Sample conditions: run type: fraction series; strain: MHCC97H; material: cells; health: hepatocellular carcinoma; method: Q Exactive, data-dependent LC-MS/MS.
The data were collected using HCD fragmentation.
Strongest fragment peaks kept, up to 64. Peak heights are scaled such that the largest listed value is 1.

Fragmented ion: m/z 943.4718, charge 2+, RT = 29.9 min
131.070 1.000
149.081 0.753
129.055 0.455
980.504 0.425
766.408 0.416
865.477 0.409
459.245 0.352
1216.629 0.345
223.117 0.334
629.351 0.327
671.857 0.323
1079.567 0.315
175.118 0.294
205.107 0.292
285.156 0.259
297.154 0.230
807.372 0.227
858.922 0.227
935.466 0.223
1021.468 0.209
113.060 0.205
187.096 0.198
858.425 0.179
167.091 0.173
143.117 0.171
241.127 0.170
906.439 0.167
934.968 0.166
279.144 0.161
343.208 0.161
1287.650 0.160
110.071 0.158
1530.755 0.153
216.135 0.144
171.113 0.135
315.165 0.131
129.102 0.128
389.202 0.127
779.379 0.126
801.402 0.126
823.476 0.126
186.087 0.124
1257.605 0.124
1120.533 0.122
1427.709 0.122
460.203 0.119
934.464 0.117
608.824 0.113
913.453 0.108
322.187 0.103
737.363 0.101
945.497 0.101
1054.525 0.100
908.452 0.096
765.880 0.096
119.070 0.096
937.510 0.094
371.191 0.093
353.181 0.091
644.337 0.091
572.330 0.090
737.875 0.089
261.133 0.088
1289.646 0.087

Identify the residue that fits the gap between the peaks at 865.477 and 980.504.
The step is 115.027; aspartate (D) has residue mass 115.027 and matches it.

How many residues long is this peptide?
A total of 18 residues.

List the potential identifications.
#1 AVNAGGEAHVDVHGIHFR	99%

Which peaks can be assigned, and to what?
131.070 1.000 none
149.081 0.753 none
129.055 0.455 none
980.504 0.425 y8
766.408 0.416 y6
865.477 0.409 y7
459.245 0.352 y3
1216.629 0.345 y10
223.117 0.334 none
629.351 0.327 y5
671.857 0.323 none
1079.567 0.315 y9
175.118 0.294 y1
205.107 0.292 none
285.156 0.259 b3
297.154 0.230 none
807.372 0.227 b9
858.922 0.227 y16++ 13C
935.466 0.223 precursor-NH3++ 13C
1021.468 0.209 b11
113.060 0.205 none
187.096 0.198 none
858.425 0.179 y16++
167.091 0.173 none
143.117 0.171 a2
241.127 0.170 none
906.439 0.167 b10
934.968 0.166 precursor-NH3++
279.144 0.161 none
343.208 0.161 none
1287.650 0.160 none
110.071 0.158 imm. H
1530.755 0.153 y14
216.135 0.144 none
171.113 0.135 b2
315.165 0.131 none
129.102 0.128 none
389.202 0.127 none
779.379 0.126 a9
801.402 0.126 y15++
823.476 0.126 none
186.087 0.124 int NA
1257.605 0.124 b13
1120.533 0.122 b12
1427.709 0.122 b15
460.203 0.119 none
934.464 0.117 precursor-H2O++
608.824 0.113 y10++
913.453 0.108 none
322.187 0.103 y2
737.363 0.101 y13++
945.497 0.101 none
1054.525 0.100 none
908.452 0.096 none
765.880 0.096 y14++
119.070 0.096 none
937.510 0.094 none
371.191 0.093 none
353.181 0.091 none
644.337 0.091 y11++
572.330 0.090 y4
737.875 0.089 none
261.133 0.088 none
1289.646 0.087 none

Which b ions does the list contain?
b2, b3, b9, b10, b11, b12, b13 and b15.

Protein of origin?
Malectin (MLEC, Q14165), residues 51 to 68.

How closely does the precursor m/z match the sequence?
Compared with the calculated m/z (943.4744), the error amounts to -2.8 ppm.

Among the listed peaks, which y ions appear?
y1, y2, y3, y4, y5, y6, y7, y8, y9, y10, y11, y13, y14, y15 and y16.